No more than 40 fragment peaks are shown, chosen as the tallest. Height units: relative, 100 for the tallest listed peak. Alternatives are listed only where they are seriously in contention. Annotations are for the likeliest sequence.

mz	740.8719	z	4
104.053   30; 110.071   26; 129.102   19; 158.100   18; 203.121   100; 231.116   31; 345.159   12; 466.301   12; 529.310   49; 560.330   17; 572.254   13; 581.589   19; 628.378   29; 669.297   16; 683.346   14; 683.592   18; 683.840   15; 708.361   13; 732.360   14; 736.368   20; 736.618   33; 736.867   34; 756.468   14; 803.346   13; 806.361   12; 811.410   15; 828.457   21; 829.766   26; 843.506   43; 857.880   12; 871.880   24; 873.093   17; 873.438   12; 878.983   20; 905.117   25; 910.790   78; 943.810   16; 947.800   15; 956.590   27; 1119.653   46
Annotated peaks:
y4 529.310
y5 628.378
y6 756.468
y7 843.506
y8 956.590
y9 1119.653
y9 2+ 560.330
y13 2+ 828.457
y14 2+ 878.983
y21 3+ 829.766
y23 3+ 910.790
y23 4+ 683.346
y24 3+ 943.810
b2 231.116
b3 345.159
b14 2+ 803.346
b15 2+ 871.880
b15 3+ 581.589
y1-H2O 129.102
a2 203.121
precursor-H2O 4+ 736.368
precursor-NH3 4+ 736.618
imm. M 104.053
imm. H 110.071
y23 4+ isotope 683.592
y23 4+ 2nd isotope 683.840
precursor-NH3 4+ isotope 736.867
Rank 1: MVNEGHEVGNHTWNHVYLSKVPREK
Conf.: very high
Not ruled out: none in contention
PTMs: none; Chemical formula: C130H198N40O38S; Theoretical neutral mass: 2959.4511 Da; Intensity explained: 80%; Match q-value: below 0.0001; Protein: Polysaccharide deacetylase (Amuc_1500, B2UL49); Residues whose order the peaks leave open: G5-H11, W13-N14, P22-K25

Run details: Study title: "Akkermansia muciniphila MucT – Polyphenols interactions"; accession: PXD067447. Species sampled: Akkermansia muciniphila ATCC BAA-835. Sample details: strain: MucT (ATCC BAA-835); material: cells; medium: basal medium; treatment: vehicle control; time: 12 h. Protease for the digest: trypsin. The mass spectrometer used was Orbitrap Exploris 480, with HCD as the fragmentation method.